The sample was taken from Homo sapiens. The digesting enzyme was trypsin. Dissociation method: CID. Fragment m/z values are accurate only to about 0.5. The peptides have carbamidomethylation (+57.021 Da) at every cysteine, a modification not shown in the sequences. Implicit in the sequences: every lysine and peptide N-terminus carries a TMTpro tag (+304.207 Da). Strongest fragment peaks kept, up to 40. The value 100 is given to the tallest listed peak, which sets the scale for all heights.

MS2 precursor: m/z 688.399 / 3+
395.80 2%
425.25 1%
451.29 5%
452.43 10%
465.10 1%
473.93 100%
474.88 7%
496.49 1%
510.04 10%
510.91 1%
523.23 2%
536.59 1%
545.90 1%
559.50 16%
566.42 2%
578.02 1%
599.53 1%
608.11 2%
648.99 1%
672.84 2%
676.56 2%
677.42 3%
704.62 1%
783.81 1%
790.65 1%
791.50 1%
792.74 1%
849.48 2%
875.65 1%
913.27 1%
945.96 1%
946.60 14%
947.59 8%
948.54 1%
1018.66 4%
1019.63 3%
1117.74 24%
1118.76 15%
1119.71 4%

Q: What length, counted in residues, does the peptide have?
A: Length: 13 residues.

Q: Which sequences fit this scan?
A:
1. IMQLLDVPPGEDK: 99%

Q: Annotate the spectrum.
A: y1 at 451.29; y2 at 566.42; y6 at 946.60; y6 2+ at 473.93; y7 2+ at 523.23; b4 2+ at 395.80; b5 2+ at 452.43; b6 at 1018.66; b6 2+ at 510.04; b7 at 1117.74; b7 2+ at 559.50; y6 isotope at 947.59; b6 isotope at 1019.63; b7 isotope at 1118.76

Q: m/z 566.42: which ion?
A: The signal at m/z 566.42 is annotated y2: the last 2 residues (DK), charge 1+.